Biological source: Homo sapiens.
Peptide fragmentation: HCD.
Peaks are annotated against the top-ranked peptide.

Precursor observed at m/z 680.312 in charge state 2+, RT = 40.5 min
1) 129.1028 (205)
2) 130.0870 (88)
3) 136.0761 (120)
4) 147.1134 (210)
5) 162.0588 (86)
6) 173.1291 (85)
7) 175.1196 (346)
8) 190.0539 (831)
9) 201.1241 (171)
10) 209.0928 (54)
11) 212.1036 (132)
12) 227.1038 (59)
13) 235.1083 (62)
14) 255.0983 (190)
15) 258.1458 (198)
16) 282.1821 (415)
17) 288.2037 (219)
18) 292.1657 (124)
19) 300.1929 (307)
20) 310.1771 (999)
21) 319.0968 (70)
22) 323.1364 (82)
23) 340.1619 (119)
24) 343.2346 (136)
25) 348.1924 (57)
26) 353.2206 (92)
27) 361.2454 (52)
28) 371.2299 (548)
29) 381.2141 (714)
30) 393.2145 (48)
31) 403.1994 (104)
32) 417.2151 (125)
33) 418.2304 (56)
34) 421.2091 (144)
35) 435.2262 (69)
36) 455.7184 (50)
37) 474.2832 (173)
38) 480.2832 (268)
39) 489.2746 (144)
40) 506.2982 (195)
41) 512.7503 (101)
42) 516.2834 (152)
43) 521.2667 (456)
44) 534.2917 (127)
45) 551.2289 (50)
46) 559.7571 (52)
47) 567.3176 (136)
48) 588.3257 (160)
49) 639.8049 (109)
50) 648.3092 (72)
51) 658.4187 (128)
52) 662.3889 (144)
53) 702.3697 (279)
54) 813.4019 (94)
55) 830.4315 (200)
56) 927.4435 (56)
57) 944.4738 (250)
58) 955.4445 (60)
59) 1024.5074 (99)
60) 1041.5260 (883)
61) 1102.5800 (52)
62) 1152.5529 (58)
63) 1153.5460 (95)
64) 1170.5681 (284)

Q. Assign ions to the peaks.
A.
mz,ion
175.1196,y1+ +R
288.2037,y2+ +L
474.2832,y3+ +W
588.3257,y4+ +N
702.3697,y5+ +N
830.4315,y6+ +Q
944.4738,y7+ +N
1041.5260,y8+ +P
521.2667,y8++
1170.5681,y9+ +E
190.0539,b1+ +(+42.01)-M(+15.99)
319.0968,b2+ +E
813.4019,y6-NH3+
927.4435,y7-NH3+
1024.5074,y8-NH3+
512.7503,y8-NH3++
1152.5529,y9-H2O+
1153.5460,y9-NH3+
255.0983,b2-CH4SO+
162.0588,a1+
648.3092,p-CH4SO++
340.1619,int PNQ

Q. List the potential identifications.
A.
1) (+42.01)-M(+15.99)EPNQNNWLR - 0.99